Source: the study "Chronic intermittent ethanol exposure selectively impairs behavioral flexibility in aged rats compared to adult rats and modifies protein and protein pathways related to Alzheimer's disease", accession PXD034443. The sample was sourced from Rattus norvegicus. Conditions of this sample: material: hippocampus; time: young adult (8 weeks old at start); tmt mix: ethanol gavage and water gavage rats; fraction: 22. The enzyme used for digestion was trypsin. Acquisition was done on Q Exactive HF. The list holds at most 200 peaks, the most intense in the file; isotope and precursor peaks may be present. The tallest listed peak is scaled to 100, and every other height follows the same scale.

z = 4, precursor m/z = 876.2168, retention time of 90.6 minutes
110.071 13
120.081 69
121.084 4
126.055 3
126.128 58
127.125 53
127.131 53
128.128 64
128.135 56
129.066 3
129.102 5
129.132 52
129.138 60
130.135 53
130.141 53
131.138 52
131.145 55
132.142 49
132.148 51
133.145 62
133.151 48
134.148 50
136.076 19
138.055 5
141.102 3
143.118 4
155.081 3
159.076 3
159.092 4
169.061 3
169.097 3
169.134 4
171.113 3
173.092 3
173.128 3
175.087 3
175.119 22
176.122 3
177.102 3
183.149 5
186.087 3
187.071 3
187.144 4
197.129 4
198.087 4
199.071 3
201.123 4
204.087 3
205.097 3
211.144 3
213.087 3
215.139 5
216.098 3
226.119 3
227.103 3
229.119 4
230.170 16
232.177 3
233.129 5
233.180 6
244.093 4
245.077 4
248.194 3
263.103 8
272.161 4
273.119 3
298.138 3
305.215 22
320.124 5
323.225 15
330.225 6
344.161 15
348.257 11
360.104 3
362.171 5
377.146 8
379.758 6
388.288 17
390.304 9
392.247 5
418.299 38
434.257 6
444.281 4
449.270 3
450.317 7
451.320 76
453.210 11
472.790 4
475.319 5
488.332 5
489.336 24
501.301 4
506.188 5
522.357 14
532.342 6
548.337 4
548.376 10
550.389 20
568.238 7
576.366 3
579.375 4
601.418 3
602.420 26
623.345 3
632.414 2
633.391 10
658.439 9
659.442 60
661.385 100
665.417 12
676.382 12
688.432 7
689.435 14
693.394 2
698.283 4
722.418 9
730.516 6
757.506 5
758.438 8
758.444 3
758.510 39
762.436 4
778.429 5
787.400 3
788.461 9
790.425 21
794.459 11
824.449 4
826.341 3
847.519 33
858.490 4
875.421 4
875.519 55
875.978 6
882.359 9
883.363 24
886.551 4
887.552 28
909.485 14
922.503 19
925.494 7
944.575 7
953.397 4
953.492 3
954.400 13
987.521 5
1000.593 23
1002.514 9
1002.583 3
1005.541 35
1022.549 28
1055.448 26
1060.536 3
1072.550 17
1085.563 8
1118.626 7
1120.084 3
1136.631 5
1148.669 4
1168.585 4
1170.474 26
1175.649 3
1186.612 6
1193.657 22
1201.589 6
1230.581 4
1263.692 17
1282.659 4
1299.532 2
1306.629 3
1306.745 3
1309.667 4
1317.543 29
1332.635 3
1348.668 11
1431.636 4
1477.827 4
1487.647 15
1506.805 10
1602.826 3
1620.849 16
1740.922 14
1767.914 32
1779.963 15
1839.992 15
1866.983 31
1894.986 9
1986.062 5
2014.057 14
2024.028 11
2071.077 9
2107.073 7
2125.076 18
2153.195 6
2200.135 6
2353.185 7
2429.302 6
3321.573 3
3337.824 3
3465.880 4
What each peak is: 451.32 [y1 +K(+304.21)], 550.39 [y2 +V], 665.42 [y3 +D], 794.46 [y4 +E], 909.49 [y5 +D], 1072.55 [y6 +Y], 1201.59 [y7 +E], 1348.67 [y8 +F], 1120.08 [y13++], 418.30 [b1 +(+304.21)-L], 489.34 [b2 +A], 602.42 [b3 +I], 659.44 [b4 +G], 758.51 [b5 +V], 887.55 [b6 +E], 944.58 [b7 +G], 1148.67 [b9 +GF], 1263.69 [b10 +D], 1477.83 [b12 +LT], 1168.59 [y14-H2O++], 390.30 [a1], 730.52 [a5], 244.09 [internal EGG], 320.12 [internal GFD], 360.10 [internal DED], 377.15 [internal GGFD], 778.43 [internal TEDK(+304.21)], 824.45 [internal EDK(+304.21)F], 120.08 [imm(F)], 136.08 [imm(Y)], 305.22 [tag ion], 126.13 [tag reporter], 127.13 [tag reporter], 127.13 [tag reporter], 128.13 [tag reporter], 128.14 [tag reporter], 129.13 [tag reporter], 129.14 [tag reporter], 130.14 [tag reporter], 130.14 [tag reporter], 131.14 [tag reporter], 131.15 [tag reporter], 132.14 [tag reporter], 132.15 [tag reporter], 133.15 [tag reporter], 133.15 [tag reporter], 134.15 [tag reporter], 121.08 [imm(F) M+1]
Match: (+304.21)-LAIGVEGGFDLTEDK(+304.21)FEYDEDVK(+304.21)
How sure: high
Modified residues: a TMTpro tag on the N-terminus, a TMTpro tag on K15 and a TMTpro tag on K23 | Calculated monoisotopic mass: 3500.8384 Da | Mass error: -0.1 ppm | Backbone bonds with an ion: 18 of 22 | Taxon: Rattus norvegicus | Order not shown by the fragments: G8-F9, L11-T12, E13-K15